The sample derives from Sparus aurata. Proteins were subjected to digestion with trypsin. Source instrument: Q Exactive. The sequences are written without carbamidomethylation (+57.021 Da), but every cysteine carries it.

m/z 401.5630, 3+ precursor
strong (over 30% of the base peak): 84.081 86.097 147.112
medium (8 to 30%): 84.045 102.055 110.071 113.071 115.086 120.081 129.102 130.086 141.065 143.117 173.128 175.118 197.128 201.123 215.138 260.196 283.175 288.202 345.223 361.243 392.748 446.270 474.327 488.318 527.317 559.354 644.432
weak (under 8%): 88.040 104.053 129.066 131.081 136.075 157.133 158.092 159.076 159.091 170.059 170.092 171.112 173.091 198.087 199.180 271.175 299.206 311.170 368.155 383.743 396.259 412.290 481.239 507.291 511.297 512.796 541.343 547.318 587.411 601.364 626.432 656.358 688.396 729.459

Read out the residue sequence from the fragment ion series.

The precursor at m/z 401.5630, charge 3+, has a neutral mass of 1201.667 Da.

Here is the y series, read from the C-terminus and starting from water plus a proton (19.018):
y1 175.118: +156.100 = R
y2 288.202: +113.084 = L/I
y3 345.223: +57.021 = G
y4 446.270: +101.047 = T
y5 547.318: +101.048 = T
The gap from the last y ion to the whole peptide (MH+) is 655.36, which corresponds to a gap, left open

b-ion ladder, read starting at the N-terminus, from a single proton (1.007):
b ion 299.206: +298.199 = a gap, left open
b ion 412.290: +113.084 = L/I
b ion 527.317: +115.027 = D
b ion 656.358: +129.041 = E

Result: <gap 298.199>LDETTGLR, incomplete where a mass is shown. Mass does not tell L from I, so L stands for either.

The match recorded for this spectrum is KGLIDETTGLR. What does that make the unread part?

- KGL: calculated 298.200, observed 298.199
Its calculated mass is 1201.667 Da, and the precursor gives 1201.667.

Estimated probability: 99%
Assigned peaks:
immonium E-H2O	84.045
immonium K-NH3	84.081
immonium L/I	86.097
immonium D	88.040
immonium E	102.055
y1-NH3	158.092
y1	175.118
y2-NH3	271.175
y2	288.202
b3	299.206
y3	345.223
b4	412.290
y4	446.270
b5	527.317
y5	547.318
b6	656.358